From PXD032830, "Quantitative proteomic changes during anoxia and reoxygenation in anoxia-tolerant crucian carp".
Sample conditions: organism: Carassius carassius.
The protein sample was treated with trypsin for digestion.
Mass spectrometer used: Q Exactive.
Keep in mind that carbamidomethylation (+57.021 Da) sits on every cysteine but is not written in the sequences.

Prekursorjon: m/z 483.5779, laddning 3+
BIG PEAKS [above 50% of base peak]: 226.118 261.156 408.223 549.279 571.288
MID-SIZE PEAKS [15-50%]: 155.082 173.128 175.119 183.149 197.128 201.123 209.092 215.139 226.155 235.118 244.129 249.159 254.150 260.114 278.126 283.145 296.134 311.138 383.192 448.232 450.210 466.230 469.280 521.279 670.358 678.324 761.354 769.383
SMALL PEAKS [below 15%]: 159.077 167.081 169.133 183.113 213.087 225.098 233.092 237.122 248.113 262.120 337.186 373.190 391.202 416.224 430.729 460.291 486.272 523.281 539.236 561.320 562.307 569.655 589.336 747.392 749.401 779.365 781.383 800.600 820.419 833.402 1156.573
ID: ASHPGVETVYFNK, 99%
PTMs: none; Theoretical neutral mass: 1447.7096 Da; Precursor mass error: +1.6 ppm; Observed mass: 1447.712 Da; Order not shown by the fragments: A1-S2, P4-G5, N12-K13
Peaks accounted for:
159.077	b2
244.129	y2-NH3
254.150	int. PGV
261.156	y2
278.126	b3-H2O
296.134	b3
383.192	int. PGVE
391.202	y3-NH3
408.223	y3
450.210	b5
549.279	b6
571.288	y4
670.358	y5
678.324	b7
761.354	b8-H2O
779.365	b8